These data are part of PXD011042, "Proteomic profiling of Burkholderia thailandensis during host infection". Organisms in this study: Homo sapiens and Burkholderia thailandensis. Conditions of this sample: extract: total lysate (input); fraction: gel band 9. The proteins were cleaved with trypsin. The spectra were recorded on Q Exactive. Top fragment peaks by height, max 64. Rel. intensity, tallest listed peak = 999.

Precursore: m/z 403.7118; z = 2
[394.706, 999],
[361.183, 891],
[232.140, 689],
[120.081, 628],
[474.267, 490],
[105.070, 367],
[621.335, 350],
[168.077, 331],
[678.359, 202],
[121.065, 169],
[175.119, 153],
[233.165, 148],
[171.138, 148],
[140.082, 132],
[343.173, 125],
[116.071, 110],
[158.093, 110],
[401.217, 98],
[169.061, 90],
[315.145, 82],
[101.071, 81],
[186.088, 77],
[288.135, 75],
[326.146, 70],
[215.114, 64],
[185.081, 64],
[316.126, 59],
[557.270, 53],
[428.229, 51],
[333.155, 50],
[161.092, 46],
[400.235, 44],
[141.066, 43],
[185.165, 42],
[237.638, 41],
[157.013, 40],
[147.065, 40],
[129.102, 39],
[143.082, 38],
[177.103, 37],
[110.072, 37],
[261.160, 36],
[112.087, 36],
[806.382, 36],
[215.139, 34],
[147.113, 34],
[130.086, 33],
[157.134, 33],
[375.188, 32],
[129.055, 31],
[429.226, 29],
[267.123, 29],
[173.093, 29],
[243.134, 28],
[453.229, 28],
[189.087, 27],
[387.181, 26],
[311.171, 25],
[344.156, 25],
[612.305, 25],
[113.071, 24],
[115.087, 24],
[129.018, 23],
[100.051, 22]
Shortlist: {"QGFIEGR": 0.99}
Modifications: none
Molecular formula: C35H55N11O11
Theoretical neutral mass: 805.4083 Da
Precursor error: +1.0 ppm
Intensity explained: 74%
Backbone bonds with an ion: 6 of 6
Measured neutral mass: 805.409 Da
Marked peaks:
mz,ion
394.71,precursor-H2O++
361.18,y3
232.14,y2
120.08,immonium F
474.27,y4
621.34,y5
168.08,b2-H2O
678.36,y6
175.12,y1
233.17,internal FI-CO
343.17,y3-H2O
158.09,a2
169.06,b2-NH3
315.15,b3-H2O
101.07,a1
186.09,b2
215.11,y2-NH3
316.13,b3-NH3
557.27,b5-H2O
428.23,b4-H2O
333.16,b3
237.64,y4++
261.16,internal FI
112.09,immonium R-NH3
215.14,internal IE-CO
243.13,internal IE
311.17,y5++
344.16,y3-NH3